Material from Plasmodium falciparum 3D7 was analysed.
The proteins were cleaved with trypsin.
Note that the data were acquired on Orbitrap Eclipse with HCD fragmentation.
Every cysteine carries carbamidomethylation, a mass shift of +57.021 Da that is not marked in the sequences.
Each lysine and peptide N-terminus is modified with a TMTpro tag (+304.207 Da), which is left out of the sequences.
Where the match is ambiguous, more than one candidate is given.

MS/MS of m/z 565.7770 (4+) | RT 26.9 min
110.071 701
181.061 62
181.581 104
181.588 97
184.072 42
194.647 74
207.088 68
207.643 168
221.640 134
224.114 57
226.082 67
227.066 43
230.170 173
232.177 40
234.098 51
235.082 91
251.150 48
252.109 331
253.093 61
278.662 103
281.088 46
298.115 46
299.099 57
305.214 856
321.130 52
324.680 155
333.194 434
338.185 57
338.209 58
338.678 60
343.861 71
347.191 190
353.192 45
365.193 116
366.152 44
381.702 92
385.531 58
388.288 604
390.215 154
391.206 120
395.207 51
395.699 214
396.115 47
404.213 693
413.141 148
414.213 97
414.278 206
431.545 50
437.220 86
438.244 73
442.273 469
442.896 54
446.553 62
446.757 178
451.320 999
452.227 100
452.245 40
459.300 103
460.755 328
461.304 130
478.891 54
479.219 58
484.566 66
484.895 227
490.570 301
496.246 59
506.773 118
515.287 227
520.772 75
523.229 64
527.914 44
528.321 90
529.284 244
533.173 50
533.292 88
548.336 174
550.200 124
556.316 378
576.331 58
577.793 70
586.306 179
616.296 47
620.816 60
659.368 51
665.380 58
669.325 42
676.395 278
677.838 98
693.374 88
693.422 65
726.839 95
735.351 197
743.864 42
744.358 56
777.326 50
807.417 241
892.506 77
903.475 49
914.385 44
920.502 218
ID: HNHNIHNS[Phospho]NDQNK
Match confidence: 99%
PTMs: phosphorylation on S8
Chemical formula: C78[13C]14H145N28[15N]4O32P
Calculated mass: 2259.0791 Da
Mass error: -0.1 ppm
Share of listed intensity explained: 59%
Backbone bonds with an ion: 9 of 12
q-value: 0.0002
Taxon: Plasmodium falciparum
Measured neutral mass: 2259.079 Da
Residues whose order the peaks leave open: S8-D10, Q11-N12
Ions assigned: 110.071 is Imm-H, 221.640 is b1^2, 224.114 is NH-28 internal, 251.150 is IH internal, 252.109 is NH internal, 278.662 is b2^2, 305.214 is whole tag, 338.185 is b3-18^2, 338.678 is b3-17^2, 347.191 is b3^2, 353.192 is b6^3, 365.193 is HNI internal, 366.152 is NHN internal, 391.206 is b7^3, 395.207 is b4-18^2, 395.699 is b4-17^2, 404.213 is b4^2, 414.278 is a1, 442.273 is b1, 451.320 is y1, 452.245 is b5-17^2, 460.755 is b5^2, 520.772 is b6-17^2, 523.229 is b10^3, 528.321 is a2, 529.284 is b6^2, 548.336 is y2-17, 556.316 is b2, 577.793 is b7-17^2, 586.306 is b7^2, 620.816 is b8-98^2, 665.380 is a3, 676.395 is y3-17, 677.838 is b9-98^2, 693.374 is b3, 693.422 is y3, 735.351 is b10-98^2, 807.417 is b4, 892.506 is a5, 903.475 is b5-17, 920.502 is b5